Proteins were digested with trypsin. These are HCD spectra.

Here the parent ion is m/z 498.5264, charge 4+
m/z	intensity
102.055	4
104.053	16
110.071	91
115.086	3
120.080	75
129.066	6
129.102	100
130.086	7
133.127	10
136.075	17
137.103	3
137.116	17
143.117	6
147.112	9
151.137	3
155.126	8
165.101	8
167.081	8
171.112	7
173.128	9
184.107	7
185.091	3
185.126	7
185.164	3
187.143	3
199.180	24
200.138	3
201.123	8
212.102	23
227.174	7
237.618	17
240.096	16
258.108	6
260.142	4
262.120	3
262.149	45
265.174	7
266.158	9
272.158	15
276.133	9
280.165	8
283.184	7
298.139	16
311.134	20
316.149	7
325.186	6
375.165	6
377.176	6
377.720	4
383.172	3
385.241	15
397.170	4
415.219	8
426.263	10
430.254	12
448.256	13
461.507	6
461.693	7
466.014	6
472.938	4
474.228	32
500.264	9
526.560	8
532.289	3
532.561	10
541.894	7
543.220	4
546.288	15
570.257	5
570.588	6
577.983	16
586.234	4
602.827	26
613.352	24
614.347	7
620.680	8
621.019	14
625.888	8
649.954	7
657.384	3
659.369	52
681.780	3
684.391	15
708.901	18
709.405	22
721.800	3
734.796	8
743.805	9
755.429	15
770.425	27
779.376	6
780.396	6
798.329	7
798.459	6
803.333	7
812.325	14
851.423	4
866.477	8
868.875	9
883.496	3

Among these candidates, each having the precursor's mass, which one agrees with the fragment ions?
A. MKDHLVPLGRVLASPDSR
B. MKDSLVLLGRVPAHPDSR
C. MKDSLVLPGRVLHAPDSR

B, peptide MKDSLVLLGRVPAHPDSR. Ion matches (b and y): 9 for A, 15 for B and 13 for C.

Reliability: firm
Peak labels:
104.053 → Imm-M
110.071 → Imm-H
237.618 → y4++
260.142 → b2
262.149 → y2
298.139 → internal DSL-H2O
316.149 → internal DSL
375.165 → b3
377.176 → y3
415.219 → internal DSLV
472.938 → y13+++
474.228 → y4
546.288 → y10++
577.983 → y16+++
602.827 → y11++
620.680 → y17+++
621.019 → y17+++ isotope
659.369 → y12++
708.901 → y13++
709.405 → y13++ isotope
779.376 → y7
866.477 → y16++
883.496 → b8-NH3